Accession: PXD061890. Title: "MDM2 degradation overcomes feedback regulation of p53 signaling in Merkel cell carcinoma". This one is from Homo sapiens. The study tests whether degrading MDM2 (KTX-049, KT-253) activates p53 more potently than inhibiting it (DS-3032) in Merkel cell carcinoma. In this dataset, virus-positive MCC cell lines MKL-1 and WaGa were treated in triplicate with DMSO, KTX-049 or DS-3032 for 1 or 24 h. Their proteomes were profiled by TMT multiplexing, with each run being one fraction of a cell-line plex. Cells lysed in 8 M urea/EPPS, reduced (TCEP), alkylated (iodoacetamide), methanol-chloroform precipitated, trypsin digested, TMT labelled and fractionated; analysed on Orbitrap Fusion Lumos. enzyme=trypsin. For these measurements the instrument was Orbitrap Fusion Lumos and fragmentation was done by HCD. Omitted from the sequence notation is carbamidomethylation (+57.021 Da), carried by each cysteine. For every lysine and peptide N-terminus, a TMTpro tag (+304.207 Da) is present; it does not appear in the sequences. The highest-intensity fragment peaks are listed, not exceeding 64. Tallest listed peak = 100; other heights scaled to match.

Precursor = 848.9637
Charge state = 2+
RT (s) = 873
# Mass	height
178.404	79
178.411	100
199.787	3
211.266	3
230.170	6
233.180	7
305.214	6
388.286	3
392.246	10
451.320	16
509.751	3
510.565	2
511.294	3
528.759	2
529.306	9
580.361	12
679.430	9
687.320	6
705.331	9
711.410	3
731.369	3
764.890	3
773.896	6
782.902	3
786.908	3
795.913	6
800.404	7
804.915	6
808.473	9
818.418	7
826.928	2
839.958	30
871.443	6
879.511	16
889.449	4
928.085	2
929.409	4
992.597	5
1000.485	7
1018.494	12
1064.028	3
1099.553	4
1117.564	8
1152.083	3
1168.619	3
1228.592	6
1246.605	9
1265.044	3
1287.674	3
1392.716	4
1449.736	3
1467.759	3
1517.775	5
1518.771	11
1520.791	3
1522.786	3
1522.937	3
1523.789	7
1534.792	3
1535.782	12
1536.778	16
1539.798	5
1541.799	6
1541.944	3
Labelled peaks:
m/z 305.214: tag ion
m/z 392.246: b1
m/z 451.320: y1
m/z 509.751: b6^2
m/z 580.361: y2
m/z 679.430: y3
m/z 687.320: b3-H2O
m/z 705.331: b3
m/z 800.404: b4-H2O
m/z 808.473: y4
m/z 818.418: b4
m/z 839.958: prec-H2O^2
m/z 871.443: b5-H2O
m/z 879.511: y5
m/z 889.449: b5
m/z 992.597: y6
m/z 1000.485: b6-H2O
m/z 1018.494: b6
m/z 1099.553: b7-H2O
m/z 1117.564: b7
m/z 1228.592: b8-H2O
m/z 1246.605: b8
m/z 1287.674: y8-H2O
Possible sequences: {"SH[+15.9949]CIAEVEK": "medium"}
Neutral mass: 1695.913 Da